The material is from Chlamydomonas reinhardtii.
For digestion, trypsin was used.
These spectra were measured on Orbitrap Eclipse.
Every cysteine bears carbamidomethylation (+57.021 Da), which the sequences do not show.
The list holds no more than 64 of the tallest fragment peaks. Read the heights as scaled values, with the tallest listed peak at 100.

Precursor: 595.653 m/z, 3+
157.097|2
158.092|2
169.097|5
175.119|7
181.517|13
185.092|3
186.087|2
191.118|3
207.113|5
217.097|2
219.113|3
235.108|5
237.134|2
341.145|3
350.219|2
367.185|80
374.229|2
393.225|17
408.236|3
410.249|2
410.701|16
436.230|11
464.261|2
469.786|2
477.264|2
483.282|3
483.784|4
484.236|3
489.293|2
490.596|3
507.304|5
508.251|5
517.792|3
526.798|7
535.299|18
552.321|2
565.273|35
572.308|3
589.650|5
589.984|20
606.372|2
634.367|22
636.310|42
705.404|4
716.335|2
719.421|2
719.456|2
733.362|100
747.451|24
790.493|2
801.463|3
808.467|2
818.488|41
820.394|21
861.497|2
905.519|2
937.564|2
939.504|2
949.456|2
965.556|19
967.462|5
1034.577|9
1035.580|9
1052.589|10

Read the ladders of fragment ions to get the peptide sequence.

From precursor m/z 595.653 and charge 3+, the neutral mass comes to 1783.937 Da.

The y ladder begins at 19.018 (water plus a proton) and is read from the C-terminus:
y1 175.119: +156.101 = R
y3 393.225: +218.106 = perhaps A + F (order unknown)
y4 508.251: +115.026 = D
y5 565.273: +57.022 = G
y6 636.310: +71.037 = A
y7 733.362: +97.052 = P
y8 820.394: +87.032 = S
y9 967.462: +147.068 = F
Delta mass, final y ion to intact peptide (MH+): 817.48 = an open gap

With a proton (1.007) as the starting point, the b ladder from the N-terminus reads:
b2 186.087: +185.080 = perhaps A + N, or G + Q (order unknown)
b4 436.230: +250.143 = perhaps H + L/I (order unknown)
b5 535.299: +99.069 = V
b6 634.367: +99.068 = V
b7 747.451: +113.084 = L/I
b8 818.488: +71.037 = A
b9 965.556: +147.068 = F
b10 1052.589: +87.033 = S

What the steps support is {185.080}{250.143}VVLAFSPAGD{218.106}R; they leave the rest open. L = Leu or Ile.

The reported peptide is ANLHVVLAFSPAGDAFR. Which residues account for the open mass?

AN weighs 185.080, for the gap of 185.080.
LH weighs 250.143, for the gap of 250.143.
AF weighs 218.106, for the gap of 218.106.
Calculated mass 1783.937 Da; observed 1783.937 Da.

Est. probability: 99%
Interpreted peaks:
mz,ion
175.119,y1 +R
393.225,y3 +AF
508.251,y4 +D
565.273,y5 +G
636.310,y6 +A
733.362,y7 +P
367.185,y7 2+
820.394,y8 +S
410.701,y8 2+
967.462,y9 +F
484.236,y9 2+
186.087,b2 +AN
436.230,b4 +LH
535.299,b5 +V
634.367,b6 +V
747.451,b7 +L
374.229,b7 2+
818.488,b8 +A
965.556,b9 +F
483.282,b9 2+
1052.589,b10 +S
526.798,b10 2+
716.335,y7-NH3
949.456,y9-H2O
801.463,b8-NH3
1034.577,b10-H2O
517.792,b10-H2O 2+
158.092,a2
408.236,a4
507.304,a5
606.372,a6
719.456,a7
790.493,a8
937.564,a9
589.650,p-H2O 3+
157.097,int. SP-CO
169.097,int. PA
185.092,int. SP
191.118,int. AF-CO
207.113,int. FS-CO
217.097,int. FS-H2O
219.113,int. AF
235.108,int. FS
237.134,int. HV
341.145,int. PAGD
350.219,int. LHV
464.261,int. NLHV
1035.580,b10-H2O 13C